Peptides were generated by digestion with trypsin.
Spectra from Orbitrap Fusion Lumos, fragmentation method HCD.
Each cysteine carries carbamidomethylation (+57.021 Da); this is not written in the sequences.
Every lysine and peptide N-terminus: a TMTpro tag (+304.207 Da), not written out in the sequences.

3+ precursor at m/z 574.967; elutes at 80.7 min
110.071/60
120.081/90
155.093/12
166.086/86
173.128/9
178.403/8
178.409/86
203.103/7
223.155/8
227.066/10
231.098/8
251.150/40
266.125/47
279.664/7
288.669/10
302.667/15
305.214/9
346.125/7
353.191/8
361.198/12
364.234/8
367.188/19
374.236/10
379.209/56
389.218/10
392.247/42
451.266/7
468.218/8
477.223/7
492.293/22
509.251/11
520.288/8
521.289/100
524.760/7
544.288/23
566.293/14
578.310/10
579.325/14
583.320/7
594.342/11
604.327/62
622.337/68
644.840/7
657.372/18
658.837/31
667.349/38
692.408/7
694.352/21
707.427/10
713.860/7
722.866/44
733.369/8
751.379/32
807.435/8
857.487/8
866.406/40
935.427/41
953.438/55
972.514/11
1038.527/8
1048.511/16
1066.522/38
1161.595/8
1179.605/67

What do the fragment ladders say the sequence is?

A precursor at m/z 574.967 with charge 3+ means a neutral mass of 1721.879 Da.

Here is the y series, read from the C-terminus and starting from water plus a proton (19.018):
y1 166.086: +147.068 = F
y ion 544.288: +378.202 = a gap, not read here
y ion 657.372: +113.084 = L/I
y ion 857.487: +200.115 = a gap, perhaps L/I + S, or T + V
y ion 972.514: +115.027 = D
MH+ exceeds the last y ion by 750.37, corresponding to a gap, not read here

Reading from the N-terminal end, the b series starts at a proton (1.007):
b1 392.247: +391.240 = S with the terminal +304.21
b2 521.289: +129.042 = E
b3 622.337: +101.048 = T
b4 751.379: +129.042 = E
b5 866.406: +115.027 = D
b6 953.438: +87.032 = S
b7 1066.522: +113.084 = L/I
b8 1179.605: +113.083 = L/I

Together the steps give SETEDSLL[378.202]F, with each open stretch written as its mass. L is written for L/I.

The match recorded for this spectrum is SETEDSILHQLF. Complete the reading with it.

Gap 378.202 -> HQL (378.202)
The peptide's calculated mass is 1721.880 Da.

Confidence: near certain
Peak assignments: {"immonium H": 110.07, "immonium F": 120.08, "y1": 166.09, "int ET-CO": 203.10, "int LH-CO": 223.16, "int ET": 231.10, "int LH": 251.15, "int HQ": 266.13, "whole tag": 305.21, "int TED": 346.13, "int ILH": 364.23, "int LHQ": 379.21, "y3-H2O": 389.22, "b1": 392.25, "int SILH": 451.27, "int ILHQ": 492.29, "b2": 521.29, "y4": 544.29, "a3": 594.34, "b3-H2O": 604.33, "b3": 622.34, "y5": 657.37, "b9(2+)": 658.84, "b10-H2O(2+)": 713.86, "b10(2+)": 722.87, "b4-H2O": 733.37, "b4": 751.38, "y7": 857.49, "b5": 866.41, "b6-H2O": 935.43, "b6": 953.44, "y8": 972.51, "a7": 1038.53, "b7-H2O": 1048.51, "b7": 1066.52, "b8-H2O": 1161.60, "b8": 1179.61}